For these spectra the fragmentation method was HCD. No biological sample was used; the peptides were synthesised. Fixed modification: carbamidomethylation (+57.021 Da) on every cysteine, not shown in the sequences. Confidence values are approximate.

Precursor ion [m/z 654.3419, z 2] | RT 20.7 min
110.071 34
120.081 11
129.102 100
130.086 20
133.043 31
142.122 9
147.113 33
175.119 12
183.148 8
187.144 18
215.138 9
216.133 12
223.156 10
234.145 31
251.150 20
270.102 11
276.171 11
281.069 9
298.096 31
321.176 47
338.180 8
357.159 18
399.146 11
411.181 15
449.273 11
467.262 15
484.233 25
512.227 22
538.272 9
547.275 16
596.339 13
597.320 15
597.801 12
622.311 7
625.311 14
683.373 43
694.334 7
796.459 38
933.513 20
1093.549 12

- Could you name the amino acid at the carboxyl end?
  Lysine, K.

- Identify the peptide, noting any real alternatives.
  LTCHLSFKSSK
Est. probability: 0.99

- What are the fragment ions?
  147.113: y1
234.145: y2
321.176: y3
449.273: y4
596.339: y5
683.373: y6
796.459: y7
933.513: y8
467.262: y8^2+
1093.549: y9
547.275: y9^2+
597.801: y10^2+
215.138: b2
512.227: b4
625.311: b5
129.102: y1-H2O
130.086: y1-NH3
216.133: y2-H2O
538.272: y9-H2O^2+
357.159: b3-H2O
694.334: b6-H2O
187.144: a2
484.233: a4
597.320: a5
223.156: internal-HL-CO
251.150: internal-HL
270.102: internal-CH-CO
276.171: internal-FK
298.096: internal-CH
338.180: internal-HLS
399.146: internal-TCH
411.181: internal-CHL
110.071: immonium H
120.081: immonium F
133.043: immonium C(cam)

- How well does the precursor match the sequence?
  Error in ppm: -0.8 (calculated m/z 654.3425).

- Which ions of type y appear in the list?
  y1, y2, y3, y4, y5, y6, y7, y8, y9 and y10.

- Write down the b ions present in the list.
  b2, b4 and b5.